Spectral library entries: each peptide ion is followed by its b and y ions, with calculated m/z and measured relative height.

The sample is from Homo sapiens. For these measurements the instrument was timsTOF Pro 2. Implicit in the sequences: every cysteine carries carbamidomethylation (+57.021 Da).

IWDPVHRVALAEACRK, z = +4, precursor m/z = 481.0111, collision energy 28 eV
300.171: 123 "b2"
332.166: 325 "y5^2"
367.684: 239 "y6^2"
424.226: 260 "y7^2"
463.245: 300 "y3"
534.282: 371 "y4"
537.796: 303 "b9^2"
587.330: 385 "y10^2"
629.856: 214 "b11^2"
655.859: 589 "y11^2"
663.324: 314 "y5"
705.393: 656 "y12^2"
734.361: 762 "y6"
748.378: 150 "b6"
753.920: 999 "y13^2"
811.433: 546 "y14^2"
847.445: 269 "y7"
904.473: 105 "y15^2"
918.483: 164 "y8"
1017.551: 121 "y9"

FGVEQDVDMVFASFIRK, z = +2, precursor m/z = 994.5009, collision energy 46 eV
303.214: 415 "y2"
304.166: 881 "b3"
416.298: 340 "y3"
433.208: 999 "b4"
561.267: 431 "b5"
563.366: 526 "y4"
650.398: 696 "y5"
676.294: 480 "b6"
721.436: 467 "y6"
775.362: 392 "b7"
868.504: 444 "y7"
890.389: 607 "b8"
967.572: 598 "y8"
1021.430: 313 "b9"
1098.613: 222 "y9"
1120.498: 222 "b10"
1213.640: 379 "y10"
1267.566: 160 "b11"
1312.708: 147 "y11"
1338.604: 157 "b12"
1425.635: 251 "b13"
1427.735: 183 "y12"
1555.794: 65 "y13"
1572.704: 98 "b14"
1684.836: 127 "y14"
1685.788: 170 "b15"

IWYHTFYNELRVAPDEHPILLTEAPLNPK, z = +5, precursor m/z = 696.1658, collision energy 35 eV
244.166: 619 "y2"
284.676: 342 "y5^2"
358.208: 432 "y3"
463.234: 270 "b3"
471.293: 318 "y4"
548.324: 80 "y10^2"
568.345: 999 "y5"
639.382: 415 "y6"
768.425: 242 "y7"
848.409: 214 "b6"
869.473: 315 "y8"
892.483: 41 "y16^2"
928.002: 297 "y17^2"
982.557: 62 "y9"
1011.472: 239 "b7"
1086.519: 273 "b17^2"
1095.641: 228 "y10"
1208.725: 31 "y11"
1248.129: 107 "b20^2"